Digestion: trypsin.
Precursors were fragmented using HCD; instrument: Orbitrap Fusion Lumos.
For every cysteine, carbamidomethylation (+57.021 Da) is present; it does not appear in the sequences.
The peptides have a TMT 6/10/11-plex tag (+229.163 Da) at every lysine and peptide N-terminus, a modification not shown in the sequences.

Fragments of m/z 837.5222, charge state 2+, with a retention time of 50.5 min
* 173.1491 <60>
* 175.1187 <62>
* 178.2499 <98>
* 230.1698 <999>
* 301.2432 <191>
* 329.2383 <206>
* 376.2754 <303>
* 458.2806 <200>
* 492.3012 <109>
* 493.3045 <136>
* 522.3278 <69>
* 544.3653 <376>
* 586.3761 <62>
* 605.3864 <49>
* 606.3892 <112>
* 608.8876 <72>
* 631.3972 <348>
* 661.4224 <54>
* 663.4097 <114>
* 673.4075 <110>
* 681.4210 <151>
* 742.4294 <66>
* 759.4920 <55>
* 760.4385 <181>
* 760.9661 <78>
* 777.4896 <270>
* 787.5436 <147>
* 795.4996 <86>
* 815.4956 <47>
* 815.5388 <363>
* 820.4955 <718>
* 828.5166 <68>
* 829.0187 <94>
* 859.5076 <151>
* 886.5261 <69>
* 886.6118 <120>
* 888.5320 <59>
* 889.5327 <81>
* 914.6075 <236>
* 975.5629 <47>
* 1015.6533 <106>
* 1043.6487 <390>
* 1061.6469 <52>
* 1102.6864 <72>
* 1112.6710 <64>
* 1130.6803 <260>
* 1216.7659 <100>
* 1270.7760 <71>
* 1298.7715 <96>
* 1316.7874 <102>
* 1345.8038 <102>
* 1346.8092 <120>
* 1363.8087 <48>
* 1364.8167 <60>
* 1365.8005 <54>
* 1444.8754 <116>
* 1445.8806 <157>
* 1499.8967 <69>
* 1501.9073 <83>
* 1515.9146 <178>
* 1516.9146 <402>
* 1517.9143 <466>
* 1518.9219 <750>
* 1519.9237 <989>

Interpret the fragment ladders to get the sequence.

The precursor m/z of 837.5222 at charge 2+ translates to a neutral mass of 1673.030 Da.

y ladder from the C-terminus, baseline water + proton = 19.018:
y1 376.2754: +357.2576 = K(+229.16)
y3 544.3653: +168.0899 = maybe A + P; order not shown
y4 631.3972: +87.0319 = S
y5 760.4385: +129.0413 = E
y6 859.5076: +99.0691 = V
y7 1216.7659: +357.2583 = K(+229.16)
y8 1345.8038: +129.0379 = E
Subtract the last y ion from the whole peptide (MH+): 328.23 = V with the terminal +229.16

In the b series, reading runs from the N-terminus and begins at a proton (1.007):
b1 329.2383: +328.2310 = V with the terminal +229.16
b2 458.2806: +129.0423 = E
b3 815.5388: +357.2582 = K(+229.16)
b4 914.6075: +99.0687 = V
b5 1043.6487: +129.0412 = E
b6 1130.6803: +87.0316 = S
b8 1298.7715: +168.0912 = maybe A + P; order not shown
Final b -> MH+ less water: 357.26 = K(+229.16)

What the steps support is VEKVES[168.0912 Da]K; they leave the rest open.

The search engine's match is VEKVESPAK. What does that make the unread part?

PA accounts for the 168.0912 gap (calc. 168.090).
Calculated mass 1673.033 Da; observed 1673.030 Da.

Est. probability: 0.99
Annotation: 376.2754 (y1), 544.3653 (y3), 631.3972 (y4), 760.4385 (y5), 859.5076 (y6), 1216.7659 (y7), 608.8876 (y7^2), 1345.8038 (y8), 673.4075 (y8^2), 329.2383 (b1), 458.2806 (b2), 815.5388 (b3), 914.6075 (b4), 1043.6487 (b5), 522.3278 (b5^2), 1130.6803 (b6), 1298.7715 (b8), 742.4294 (y5-18), 1112.6710 (b6-18), 301.2432 (a1), 787.5436 (a3), 886.6118 (a4), 1015.6533 (a5), 1102.6864 (a6), 1270.7760 (a8), 828.5166 (prec-18^2), 586.3761 (internal-EKV), 230.1698 (intact tag), 829.0187 (prec-18^2+i), 1346.8092 (y8+i)